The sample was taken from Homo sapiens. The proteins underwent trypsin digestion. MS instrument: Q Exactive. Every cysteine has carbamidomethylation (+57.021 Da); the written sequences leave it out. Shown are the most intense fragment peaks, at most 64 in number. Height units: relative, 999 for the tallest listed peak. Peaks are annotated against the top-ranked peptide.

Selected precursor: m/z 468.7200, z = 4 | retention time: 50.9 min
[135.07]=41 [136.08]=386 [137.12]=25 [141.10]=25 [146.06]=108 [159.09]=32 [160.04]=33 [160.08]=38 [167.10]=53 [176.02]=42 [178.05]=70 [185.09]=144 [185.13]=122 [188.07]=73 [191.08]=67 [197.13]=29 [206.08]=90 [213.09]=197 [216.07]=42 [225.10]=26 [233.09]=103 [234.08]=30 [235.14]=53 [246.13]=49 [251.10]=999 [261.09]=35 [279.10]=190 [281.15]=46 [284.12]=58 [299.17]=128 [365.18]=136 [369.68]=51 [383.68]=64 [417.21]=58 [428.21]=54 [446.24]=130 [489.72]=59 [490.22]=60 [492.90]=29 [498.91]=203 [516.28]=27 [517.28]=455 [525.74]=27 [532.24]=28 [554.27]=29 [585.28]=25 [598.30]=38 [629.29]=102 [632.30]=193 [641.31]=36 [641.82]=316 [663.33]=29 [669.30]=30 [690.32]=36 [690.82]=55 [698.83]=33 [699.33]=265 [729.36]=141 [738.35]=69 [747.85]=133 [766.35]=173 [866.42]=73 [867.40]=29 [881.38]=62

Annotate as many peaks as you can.
mz,ion
185.13,y1 +R[Label:13C(6)15N(4)]
299.17,y3 +GG
446.24,y4 +F
517.28,y5 +A
632.30,y6 +D
729.36,y7 +P
365.18,y7^2
866.42,y8 +H
598.30,y10^2 +YR[Label:13C(6)15N(4)]
641.82,y11^2 +S
428.21,y11^3
699.33,y12^2 +D
747.85,y13^2 +P
498.91,y13^3
279.10,b2 +DY
690.32,y12-H2O^2
690.82,y12-NH3^2
261.09,b2-H2O
251.10,a2
185.09,internal PD-CO
197.13,internal VP
213.09,internal PD
284.12,internal PDA
417.21,internal SYR[Label:13C(6)15N(4)]
532.24,internal DSYR[Label:13C(6)15N(4)]
554.27,internal SYR[Label:13C(6)15N(4)]H
629.29,internal PDSYR[Label:13C(6)15N(4)]
766.35,internal PDSYR[Label:13C(6)15N(4)]H
136.08,immonium Y

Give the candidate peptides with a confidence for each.
DYVPDSYR[Label:13C(6)15N(4)]HPDAFGGR[Label:13C(6)15N(4)], almost certain, 99%

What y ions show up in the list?
y1, y3, y4, y5, y6, y7, y8, y10, y11, y12 and y13.

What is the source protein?
Protein PRRC2B (PRRC2B, Q5JSZ5), residues 1254 to 1269.